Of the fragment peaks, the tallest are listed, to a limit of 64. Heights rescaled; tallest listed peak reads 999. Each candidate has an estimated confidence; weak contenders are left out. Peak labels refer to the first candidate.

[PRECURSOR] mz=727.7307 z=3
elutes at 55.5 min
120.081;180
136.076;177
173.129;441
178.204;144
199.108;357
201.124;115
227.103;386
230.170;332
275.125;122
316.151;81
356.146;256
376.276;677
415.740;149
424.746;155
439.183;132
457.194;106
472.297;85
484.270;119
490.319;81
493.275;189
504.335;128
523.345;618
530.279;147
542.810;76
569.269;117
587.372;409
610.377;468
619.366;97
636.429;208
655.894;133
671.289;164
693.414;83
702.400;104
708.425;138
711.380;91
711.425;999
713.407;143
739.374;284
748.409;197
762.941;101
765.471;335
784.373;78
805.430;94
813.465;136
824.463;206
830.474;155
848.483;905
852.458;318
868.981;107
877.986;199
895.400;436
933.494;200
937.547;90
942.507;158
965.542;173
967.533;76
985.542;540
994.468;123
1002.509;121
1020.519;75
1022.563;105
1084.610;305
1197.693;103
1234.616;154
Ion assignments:
y1 +K[+229.1629]	376.276
y2 +F	523.345
y3 +S	610.377
y4 +T	711.425
y5 +H	848.483
y5^2+	424.746
y6 +H	985.542
y6^2+	493.275
y7 +V	1084.610
y7^2+	542.810
y8 +I	1197.693
y9^2+ +L	655.894
y10^2+ +D	713.407
y11^2+ +V	762.941
y12^2+ +T	813.465
y13^2+ +E	877.986
y14^2+ +E	942.507
b2 +SL	201.124
y4-H2O	693.414
y5-H2O	830.474
y5-H2O^2+	415.740
y6-H2O	967.533
y6-H2O^2+	484.270
y13-H2O^2+	868.981
y14-H2O^2+	933.494
a2	173.129
internal-PE-CO	199.108
internal-PE	227.103
internal-HH	275.125
internal-TVD	316.151
internal-PEE	356.146
internal-PEET	457.194
internal-PEETVD	671.289
immonium F	120.081
whole tag	230.170
Putative peptide: SLPEETVDLIVHHTSFK[+229.1629]
Certainty: high, 99%
Modifications: a TMT 6/10/11-plex tag on K17 | Chemical formula: C96[13C]4H158N23[15N]O30 | Theoretical neutral mass: 2180.1680 Da | Precursor error: +1.0 ppm | Matched intensity: 66% | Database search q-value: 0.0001 | Order not shown by the fragments: S1-L2

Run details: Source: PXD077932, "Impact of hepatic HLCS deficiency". The analysed material came from Mus musculus. The sample: run type: fraction series; material: liver; genotype: Hlcs floxed; time: 24 h fasted; tmt mix: eGFP-injected control and iCre-injected Hlcs liver knockout; fraction: 2. Digest: trypsin. Instrument: Orbitrap Fusion Lumos; fragmentation: HCD.